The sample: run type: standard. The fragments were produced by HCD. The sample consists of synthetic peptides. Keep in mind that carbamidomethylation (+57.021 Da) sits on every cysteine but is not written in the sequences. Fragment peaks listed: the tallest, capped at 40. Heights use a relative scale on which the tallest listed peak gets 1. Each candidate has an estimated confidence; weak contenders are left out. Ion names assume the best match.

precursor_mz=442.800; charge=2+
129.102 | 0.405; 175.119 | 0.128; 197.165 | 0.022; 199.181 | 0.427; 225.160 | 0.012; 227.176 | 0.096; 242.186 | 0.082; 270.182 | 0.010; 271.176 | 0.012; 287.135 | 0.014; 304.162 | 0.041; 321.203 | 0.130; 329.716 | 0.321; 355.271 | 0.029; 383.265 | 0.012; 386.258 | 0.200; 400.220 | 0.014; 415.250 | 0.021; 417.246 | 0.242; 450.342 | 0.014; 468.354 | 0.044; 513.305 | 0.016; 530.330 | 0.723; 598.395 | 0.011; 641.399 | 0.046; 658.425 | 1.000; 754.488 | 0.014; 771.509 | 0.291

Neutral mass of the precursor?
The neutral mass is 883.585 Da, from (m/z − 1.00728) × 2.

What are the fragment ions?
175.119 y1 | 199.181 a2 | 227.176 b2 | 242.186 int LK | 287.135 y2-NH3 | 304.162 y2 | 321.203 y5-NH3^2 | 329.716 y5^2 | 355.271 b3 | 386.258 y6^2 | 400.220 y3-NH3 | 417.246 y3 | 450.342 b4-H2O | 468.354 b4 | 513.305 y4-NH3 | 530.330 y4 | 641.399 y5-NH3 | 658.425 y5 | 754.488 y6-NH3 | 771.509 y6

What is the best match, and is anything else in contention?
ILKLLER (very high)